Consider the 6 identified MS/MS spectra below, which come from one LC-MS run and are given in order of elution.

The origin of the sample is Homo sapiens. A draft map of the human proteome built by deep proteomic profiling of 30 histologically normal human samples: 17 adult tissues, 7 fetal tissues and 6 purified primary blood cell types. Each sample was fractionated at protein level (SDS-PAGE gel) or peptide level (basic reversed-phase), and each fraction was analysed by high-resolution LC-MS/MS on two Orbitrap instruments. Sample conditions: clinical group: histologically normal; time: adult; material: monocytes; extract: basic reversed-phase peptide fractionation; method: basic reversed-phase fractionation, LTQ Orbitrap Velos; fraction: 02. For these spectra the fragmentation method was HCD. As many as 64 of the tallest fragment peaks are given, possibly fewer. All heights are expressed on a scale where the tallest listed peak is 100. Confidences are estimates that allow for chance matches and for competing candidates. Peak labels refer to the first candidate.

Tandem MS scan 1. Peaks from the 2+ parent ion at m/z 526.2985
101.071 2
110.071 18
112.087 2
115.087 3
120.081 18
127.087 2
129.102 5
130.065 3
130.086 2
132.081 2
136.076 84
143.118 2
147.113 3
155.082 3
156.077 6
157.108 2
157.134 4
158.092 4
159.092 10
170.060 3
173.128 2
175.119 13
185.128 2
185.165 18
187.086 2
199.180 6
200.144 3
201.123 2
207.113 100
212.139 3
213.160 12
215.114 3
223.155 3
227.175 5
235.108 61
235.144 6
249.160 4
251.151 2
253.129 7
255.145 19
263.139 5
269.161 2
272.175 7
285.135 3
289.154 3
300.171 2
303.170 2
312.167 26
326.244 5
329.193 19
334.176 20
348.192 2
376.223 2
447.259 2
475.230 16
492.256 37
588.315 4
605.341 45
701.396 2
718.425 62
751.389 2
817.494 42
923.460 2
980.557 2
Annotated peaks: 175.119: y1; 272.175: y2; 329.193: y3; 492.256: y4; 605.341: y5; 718.425: y6; 817.494: y7; 980.557: y8; 235.108: b2; 334.176: b3; 447.259: b4; 157.108: y1-H2O; 158.092: y1-NH3; 255.145: y2-NH3; 312.167: y3-NH3; 475.230: y4-NH3; 588.315: y5-NH3; 701.396: y6-NH3; 207.113: a2; 127.087: internal GP-CO; 155.082: internal GP; 185.165: internal VL-CO; 199.180: internal LL-CO; 213.160: internal VL; 227.175: internal LL; 235.144: internal YV-CO; 263.139: internal YV; 326.244: internal VLL; 376.223: internal YVL; 112.087: imm(R-NH3); 136.076: imm(Y)
First choice: AYVLLYGPR
Certainty: 0.99
Chemical formula: C51H78N12O12
Error: -3.6 ppm
Precursor neutral mass: 1050.582 Da
Order not fixed by the main ion series: none

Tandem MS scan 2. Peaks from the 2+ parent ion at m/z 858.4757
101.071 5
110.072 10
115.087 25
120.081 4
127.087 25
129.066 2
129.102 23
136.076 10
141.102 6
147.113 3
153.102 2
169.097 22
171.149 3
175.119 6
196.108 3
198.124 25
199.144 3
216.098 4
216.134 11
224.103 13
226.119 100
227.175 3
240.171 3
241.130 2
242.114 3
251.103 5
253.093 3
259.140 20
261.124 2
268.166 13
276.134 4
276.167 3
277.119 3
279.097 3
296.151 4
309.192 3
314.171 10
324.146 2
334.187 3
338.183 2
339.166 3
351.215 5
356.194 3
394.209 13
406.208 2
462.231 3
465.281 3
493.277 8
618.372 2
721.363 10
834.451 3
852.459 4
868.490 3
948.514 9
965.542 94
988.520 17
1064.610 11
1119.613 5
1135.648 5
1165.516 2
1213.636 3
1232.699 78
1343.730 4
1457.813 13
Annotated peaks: 868.490: y8; 965.542: y9; 1064.610: y10; 1135.648: y11; 1232.699: y12; 1457.813: y14; 259.140: b2; 356.194: b3; 227.175: y2-H2O; 948.514: y9-NH3; 1343.730: y13-NH3; 241.130: b2-H2O; 242.114: b2-NH3; 338.183: b3-H2O; 339.166: b3-NH3; 268.166: internal PAV; 351.215: internal PPR; 394.209: internal PQPA; 493.277: internal PQPAV; 618.372: internal PAVPPR; 101.071: imm(Q)
First choice: [Carbamyl]-SKPQPAVPPRPSADLI
Certainty: 0.90
Chemical formula: C76H126N22O23
Error: +0.1 ppm
Precursor neutral mass: 1714.937 Da
Order not fixed by the main ion series: S1-K2, P9-I16

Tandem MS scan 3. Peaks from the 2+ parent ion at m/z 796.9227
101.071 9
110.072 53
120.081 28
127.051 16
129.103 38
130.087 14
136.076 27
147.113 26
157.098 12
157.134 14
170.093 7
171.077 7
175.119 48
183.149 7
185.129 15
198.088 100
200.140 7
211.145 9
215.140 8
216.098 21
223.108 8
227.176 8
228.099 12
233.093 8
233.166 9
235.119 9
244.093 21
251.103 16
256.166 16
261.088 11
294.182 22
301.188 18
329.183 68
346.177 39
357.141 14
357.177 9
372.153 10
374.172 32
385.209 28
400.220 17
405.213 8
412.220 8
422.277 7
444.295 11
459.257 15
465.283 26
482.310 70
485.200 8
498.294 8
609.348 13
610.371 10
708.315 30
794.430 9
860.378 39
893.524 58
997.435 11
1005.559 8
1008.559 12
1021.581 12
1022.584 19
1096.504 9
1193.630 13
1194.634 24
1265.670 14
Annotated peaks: 175.119: y1; 482.310: y4; 610.371: y5; 893.524: y8; 1021.581: y9; 1193.630: y11; 216.098: b2; 329.183: b3; 400.220: b4; 465.283: y4-NH3; 198.088: b2-H2O; 301.188: a3; 244.093: internal AGD; 256.166: internal ALA; 357.177: internal LAGD; 372.153: internal AGDQ; 412.220: internal QPSV; 101.071: imm(Q)
First choice: [Carbamyl]-TALAGDQPSVQPPLR
Certainty: 0.99
Chemical formula: C68H113N21O23
Error: -0.6 ppm
Precursor neutral mass: 1591.831 Da
Order not fixed by the main ion series: T1-A2, G5-D6, P8-V10, P12-L14

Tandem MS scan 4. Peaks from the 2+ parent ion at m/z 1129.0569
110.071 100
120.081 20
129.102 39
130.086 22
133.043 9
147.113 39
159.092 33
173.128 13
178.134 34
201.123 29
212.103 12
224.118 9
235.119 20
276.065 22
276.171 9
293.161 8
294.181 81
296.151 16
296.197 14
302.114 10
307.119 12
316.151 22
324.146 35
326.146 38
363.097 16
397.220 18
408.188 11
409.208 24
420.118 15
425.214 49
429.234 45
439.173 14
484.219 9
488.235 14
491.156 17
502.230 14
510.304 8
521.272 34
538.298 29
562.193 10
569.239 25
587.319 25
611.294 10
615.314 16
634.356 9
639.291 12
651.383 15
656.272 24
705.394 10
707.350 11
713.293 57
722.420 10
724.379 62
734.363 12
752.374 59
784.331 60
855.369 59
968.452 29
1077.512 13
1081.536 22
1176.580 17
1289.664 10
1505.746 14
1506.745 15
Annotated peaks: 147.113: y1; 294.181: y2; 409.208: y3; 569.239: y4; 656.272: y5; 713.293: y6; 784.331: y7; 855.369: y8; 968.452: y9; 1081.536: y10; 1505.746: y14; 201.123: b2; 429.234: b4; 615.314: b5; 752.374: b6; 1077.512: b9; 1176.580: b10; 1289.664: b11; 129.102: y1-H2O; 130.086: y1-NH3; 276.171: y2-H2O; 296.197: b3-H2O; 734.363: b6-H2O; 173.128: a2; 587.319: a5; 724.379: a6; 212.103: internal PN; 235.119: internal HP; 276.065: internal C[Carbamidomethyl]D; 296.151: internal WH-CO; 302.114: internal DW; 316.151: internal SLD; 324.146: internal WH; 326.146: internal PNN; 363.097: internal SC[Carbamidomethyl]D; 420.118: internal GSC[Carbamidomethyl]D; 425.214: internal PNNV; 439.173: internal DWH; 502.230: internal SLDW; 538.298: internal PNNVL; 651.383: internal PNNVLL; 110.071: imm(H); 120.081: imm(F); 133.043: imm(C(cam)); 159.092: imm(W); 1506.745: y14 M+1
First choice: LSLDWHPNNVLLAAGSC[Carbamidomethyl]DFK
Certainty: 0.99
Chemical formula: C101H153N27O30S
Error: -0.2 ppm
Precursor neutral mass: 2256.099 Da
Order not fixed by the main ion series: L1-S2, L3-D4, P7-N9

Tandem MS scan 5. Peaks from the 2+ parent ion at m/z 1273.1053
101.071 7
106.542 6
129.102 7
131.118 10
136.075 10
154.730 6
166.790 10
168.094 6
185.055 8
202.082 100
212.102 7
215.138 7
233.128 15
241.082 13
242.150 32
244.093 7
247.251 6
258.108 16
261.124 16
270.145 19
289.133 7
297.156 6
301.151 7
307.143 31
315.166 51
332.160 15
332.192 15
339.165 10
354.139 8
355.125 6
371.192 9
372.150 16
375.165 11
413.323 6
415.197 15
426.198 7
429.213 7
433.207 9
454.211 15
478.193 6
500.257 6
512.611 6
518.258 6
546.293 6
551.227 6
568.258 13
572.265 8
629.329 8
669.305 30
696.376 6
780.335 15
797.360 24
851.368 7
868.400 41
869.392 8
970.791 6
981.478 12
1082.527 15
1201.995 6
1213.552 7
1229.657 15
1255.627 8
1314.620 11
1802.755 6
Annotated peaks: 307.143: y2; 454.211: y3; 568.258: y4; 669.305: y5; 797.360: y6; 868.400: y7; 981.478: y8; 1082.527: y9; 1213.552: y10; 1314.620: y11; 202.082: b2; 315.166: b3; 572.265: b5; 129.102: y1-H2O; 289.133: y2-H2O; 551.227: y4-NH3; 780.335: y6-NH3; 851.368: y7-NH3; 185.055: b2-NH3; 297.156: b3-H2O; 426.198: b4-NH3; 212.102: internal NP; 215.138: internal TL; 233.128: internal PY-CO; 242.150: internal LQ; 244.093: internal EN; 258.108: internal QE; 261.124: internal PY; 301.151: internal AQT; 332.160: internal PYA; 354.139: internal QEN-H2O; 371.192: internal LQE; 372.150: internal QEN; 375.165: internal NPY; 433.207: internal PYAT; 546.293: internal PYATL; 101.071: imm(Q); 136.075: imm(Y)
First choice: SNLQENPYATLTMTLAQTNFC[Carbamidomethyl]K
Certainty: 0.99
Chemical formula: C109H173N29O37S2
Error: -1.1 ppm
Precursor neutral mass: 2544.196 Da
Order not fixed by the main ion series: S1-N2, Q4-E5, N6-L11, C21-K22

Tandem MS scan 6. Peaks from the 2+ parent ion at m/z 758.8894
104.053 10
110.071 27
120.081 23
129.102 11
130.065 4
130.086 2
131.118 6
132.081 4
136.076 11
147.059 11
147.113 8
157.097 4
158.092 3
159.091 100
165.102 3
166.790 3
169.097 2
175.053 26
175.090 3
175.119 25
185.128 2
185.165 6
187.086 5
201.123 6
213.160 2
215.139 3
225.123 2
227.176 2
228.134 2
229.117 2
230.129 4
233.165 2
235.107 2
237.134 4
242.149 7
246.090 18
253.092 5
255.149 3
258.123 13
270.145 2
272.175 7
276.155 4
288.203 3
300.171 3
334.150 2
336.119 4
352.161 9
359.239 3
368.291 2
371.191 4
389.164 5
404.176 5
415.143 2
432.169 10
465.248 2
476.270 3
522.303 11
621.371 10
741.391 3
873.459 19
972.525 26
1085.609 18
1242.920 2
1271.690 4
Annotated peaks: 175.119: y1; 288.203: y2; 359.239: y3; 522.303: y4; 621.371: y5; 873.459: y7; 972.525: y8; 1085.609: y9; 1271.690: y10; 175.053: b1; 246.090: b2; 432.169: b3; 158.092: y1-NH3; 147.059: a1; 404.176: a3; 185.128: internal AI; 185.165: internal LV-CO; 213.160: internal LV; 230.129: internal AW-CO; 235.107: internal YA; 237.134: internal HV; 253.092: internal DH; 258.123: internal AW; 272.175: internal WL-CO; 300.171: internal WL; 352.161: internal VDH; 465.248: internal LVDH; 104.053: imm(M); 110.071: imm(H); 136.076: imm(Y); 159.091: imm(W)
First choice: [Carbamyl]-MAWLVDHVYAIR
Certainty: 0.99
Chemical formula: C70H105N19O17S
Error: -0.9 ppm
Precursor neutral mass: 1515.764 Da
Order not fixed by the main ion series: D6-H7